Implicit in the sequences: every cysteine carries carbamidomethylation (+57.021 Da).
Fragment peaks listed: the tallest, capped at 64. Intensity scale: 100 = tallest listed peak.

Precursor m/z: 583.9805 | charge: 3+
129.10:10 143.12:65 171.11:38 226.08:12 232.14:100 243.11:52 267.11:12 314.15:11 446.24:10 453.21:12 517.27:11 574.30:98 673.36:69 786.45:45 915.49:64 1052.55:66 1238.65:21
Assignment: VANQVSVHEIVGAVDGR, probability 99%
Modified residues: none
Error: +1.6 ppm
Intensity explained: 95%
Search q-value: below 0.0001
Neutral mass: 1748.920 Da
Peak labels:
143.12 → a2
171.11 → b2
232.14 → y2
243.11 → int(NQ)
314.15 → int(ANQ)
446.24 → y4
453.21 → int(SVHE)
517.27 → y5
574.30 → y6
673.36 → y7
786.45 → y8
915.49 → y9
1052.55 → y10
1238.65 → y12

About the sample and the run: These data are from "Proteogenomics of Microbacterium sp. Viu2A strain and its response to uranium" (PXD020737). Taxonomy: Microbacterium sp. Sample details: strain: Viu2A. Protease for the digest: trypsin. Mass spectrometer: Q Exactive HF.